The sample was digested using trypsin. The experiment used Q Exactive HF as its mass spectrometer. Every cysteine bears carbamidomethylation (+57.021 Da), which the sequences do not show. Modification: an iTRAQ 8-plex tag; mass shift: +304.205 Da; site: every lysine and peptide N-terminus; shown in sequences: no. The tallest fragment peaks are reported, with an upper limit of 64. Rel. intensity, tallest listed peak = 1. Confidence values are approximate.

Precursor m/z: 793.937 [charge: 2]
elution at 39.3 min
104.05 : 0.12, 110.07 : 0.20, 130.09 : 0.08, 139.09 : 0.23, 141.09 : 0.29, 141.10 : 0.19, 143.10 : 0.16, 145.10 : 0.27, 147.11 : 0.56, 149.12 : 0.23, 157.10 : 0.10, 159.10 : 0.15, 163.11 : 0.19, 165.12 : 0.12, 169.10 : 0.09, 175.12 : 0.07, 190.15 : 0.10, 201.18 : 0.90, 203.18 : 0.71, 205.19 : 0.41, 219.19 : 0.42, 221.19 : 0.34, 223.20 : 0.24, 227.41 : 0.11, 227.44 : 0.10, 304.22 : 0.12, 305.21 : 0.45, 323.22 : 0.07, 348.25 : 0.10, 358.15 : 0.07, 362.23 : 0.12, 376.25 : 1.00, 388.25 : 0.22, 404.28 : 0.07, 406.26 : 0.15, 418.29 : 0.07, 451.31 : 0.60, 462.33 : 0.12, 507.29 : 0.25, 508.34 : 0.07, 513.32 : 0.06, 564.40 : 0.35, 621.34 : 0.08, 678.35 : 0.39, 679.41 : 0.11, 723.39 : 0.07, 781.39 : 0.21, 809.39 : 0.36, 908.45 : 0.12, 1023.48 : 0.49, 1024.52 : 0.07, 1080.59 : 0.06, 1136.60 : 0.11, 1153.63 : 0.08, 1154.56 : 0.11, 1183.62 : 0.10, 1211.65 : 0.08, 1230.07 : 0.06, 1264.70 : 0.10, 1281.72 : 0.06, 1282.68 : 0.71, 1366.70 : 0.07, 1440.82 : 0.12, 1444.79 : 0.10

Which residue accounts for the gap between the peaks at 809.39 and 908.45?
The gap amounts to 99.06; the matching residue is valine (V) at residue mass 99.07.

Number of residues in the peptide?
It has 10 residues.

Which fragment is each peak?
104.05 Imm-M
348.25 a1
376.25 b1
451.31 y1
507.29 b2
564.40 y2
621.34 b4
678.35 b5
781.39 a6
809.39 b6
908.45 b7
1023.48 b8
1080.59 y8
1211.65 y9

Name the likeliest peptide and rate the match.
AMGGGMVDLK
Estimated confidence: 90%

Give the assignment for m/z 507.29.
The peak at m/z 507.29 is the ion b2, which here means the first 2 residues (AM), charge 1+.

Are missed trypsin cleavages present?
No site was missed.

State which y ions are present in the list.
y1, y2, y8 and y9.